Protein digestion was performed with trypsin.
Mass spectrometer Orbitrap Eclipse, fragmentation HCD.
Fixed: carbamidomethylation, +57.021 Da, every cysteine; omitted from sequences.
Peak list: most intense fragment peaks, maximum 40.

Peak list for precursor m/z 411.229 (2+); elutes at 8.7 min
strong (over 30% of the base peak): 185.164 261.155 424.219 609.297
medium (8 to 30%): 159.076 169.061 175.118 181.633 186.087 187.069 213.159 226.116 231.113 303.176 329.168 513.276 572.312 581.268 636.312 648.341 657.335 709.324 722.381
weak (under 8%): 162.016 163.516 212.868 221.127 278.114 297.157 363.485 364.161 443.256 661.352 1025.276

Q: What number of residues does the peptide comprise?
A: Peptide length = 7 residues.

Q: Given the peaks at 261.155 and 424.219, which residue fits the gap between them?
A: Subtraction gives 163.064, which matches the residue mass of tyrosine (Y) (163.063).

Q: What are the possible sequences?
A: VIGQYNK, probability 85%

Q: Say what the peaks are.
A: 261.155 y2, 424.219 y3, 609.297 y5, 722.381 y6, 213.159 b2, 657.335 b6-H2O, 185.164 a2, 186.087 int. GQ, 278.114 int. YN

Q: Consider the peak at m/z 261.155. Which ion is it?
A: Assignment for m/z 261.155: y2, i.e. the last 2 residues (NK), charge 1+.

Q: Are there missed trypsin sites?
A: Missed sites: 0.

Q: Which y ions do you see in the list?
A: y2, y3, y5 and y6.

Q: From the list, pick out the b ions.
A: b2.